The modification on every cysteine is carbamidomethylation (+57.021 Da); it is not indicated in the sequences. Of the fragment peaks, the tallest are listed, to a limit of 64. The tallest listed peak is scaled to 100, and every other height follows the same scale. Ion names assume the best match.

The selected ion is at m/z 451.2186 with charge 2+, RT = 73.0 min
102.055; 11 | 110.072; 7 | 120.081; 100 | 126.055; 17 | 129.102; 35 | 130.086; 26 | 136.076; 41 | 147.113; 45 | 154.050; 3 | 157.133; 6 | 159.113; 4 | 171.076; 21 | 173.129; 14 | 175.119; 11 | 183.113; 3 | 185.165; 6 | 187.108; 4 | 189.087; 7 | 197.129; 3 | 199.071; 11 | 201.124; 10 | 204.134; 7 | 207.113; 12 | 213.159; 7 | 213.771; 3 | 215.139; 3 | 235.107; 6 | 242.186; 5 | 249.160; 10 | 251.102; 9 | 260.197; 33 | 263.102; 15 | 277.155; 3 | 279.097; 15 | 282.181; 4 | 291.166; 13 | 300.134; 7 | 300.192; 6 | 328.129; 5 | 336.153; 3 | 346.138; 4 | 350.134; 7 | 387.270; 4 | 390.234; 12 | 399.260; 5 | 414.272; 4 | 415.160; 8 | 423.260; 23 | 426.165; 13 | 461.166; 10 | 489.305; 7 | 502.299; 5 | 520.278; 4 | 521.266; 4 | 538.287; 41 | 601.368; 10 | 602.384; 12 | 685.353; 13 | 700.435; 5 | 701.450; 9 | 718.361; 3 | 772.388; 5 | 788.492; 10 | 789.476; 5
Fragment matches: [(147.11, "y1"), (260.20, "y2"), (423.26, "y3"), (538.29, "y4"), (685.35, "y5"), (772.39, "y6"), (129.10, "y1-H2O"), (130.09, "y1-NH3"), (242.19, "y2-H2O"), (520.28, "y4-H2O"), (199.07, "b2-H2O"), (346.14, "b3-H2O"), (461.17, "b4-H2O"), (102.06, "a1"), (189.09, "a2"), (336.15, "a3"), (207.11, "SF-CO internal"), (235.11, "SF internal"), (249.16, "YL-CO internal"), (251.10, "DY-CO internal"), (263.10, "FD internal"), (277.16, "YL internal"), (279.10, "DY internal"), (350.13, "SFD internal"), (426.17, "FDY internal"), (120.08, "immonium F"), (136.08, "immonium Y")]
Best match: ESFDYLK
Confidence in the match: 99%
Not ruled out: none close
Theoretical neutral mass: 900.4229 Da
Error: -0.3 ppm
Intensity explained: 66%
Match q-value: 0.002
Source protein: Vacuolar protein sorting-associated protein 29 (DPMN_033991, A0A9D4M724)
Measured neutral mass: 900.423 Da

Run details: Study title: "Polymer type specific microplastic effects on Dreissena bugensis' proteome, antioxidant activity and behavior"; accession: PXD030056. The sample originates from Dreissena rostriformis bugensis. Conditions of this sample: material: digestive gland. Cleaved with trypsin. Analysis was carried out on Q Exactive HF-X.